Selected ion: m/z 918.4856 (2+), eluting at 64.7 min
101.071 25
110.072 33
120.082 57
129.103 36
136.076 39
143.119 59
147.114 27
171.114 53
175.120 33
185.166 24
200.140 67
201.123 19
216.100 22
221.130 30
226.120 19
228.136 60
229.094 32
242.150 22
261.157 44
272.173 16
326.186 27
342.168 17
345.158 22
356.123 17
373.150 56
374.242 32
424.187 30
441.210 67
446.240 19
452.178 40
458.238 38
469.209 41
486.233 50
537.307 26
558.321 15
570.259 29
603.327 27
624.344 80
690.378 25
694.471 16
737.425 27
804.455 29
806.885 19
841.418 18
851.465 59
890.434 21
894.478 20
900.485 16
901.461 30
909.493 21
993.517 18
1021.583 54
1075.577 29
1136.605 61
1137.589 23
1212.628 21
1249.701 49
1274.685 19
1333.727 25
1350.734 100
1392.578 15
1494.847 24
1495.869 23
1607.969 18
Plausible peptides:
1. GSNNITLDGINISYLNK, near certain
Calculated monoisotopic mass: 1834.9425 Da
Precursor error: +7.7 ppm
Explained intensity: 44%
Cleavages seen: 12 of 16
Protein: Putative COX1/OXI3 intron 2 protein (AI2, P03876)
Taxon: Saccharomyces cerevisiae
Fragment annotation: 129.10 [y1-H2O], 136.08 [immonium Y], 147.11 [y1], 261.16 [y2], 356.12 [b4-NH3], 373.15 [b4], 374.24 [y3], 458.24 [a5], 469.21 [b5-NH3], 486.23 [b5], 537.31 [y4], 570.26 [b6-NH3], 624.34 [y5], 737.43 [y6], 851.47 [y7], 909.49 [precursor-H2O++], 1021.58 [y9], 1136.61 [y10], 1212.63 [b12], 1249.70 [y11], 1333.73 [y12-NH3], 1350.73 [y12]

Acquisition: Sample species: Saccharomyces cerevisiae. Recorded for this sample: material: mitochondria; genotype: wild type; method: Orbitrap Exploris 480, DDA positive mode. Protein digestion was performed with trypsin. Acquired with HCD fragmentation.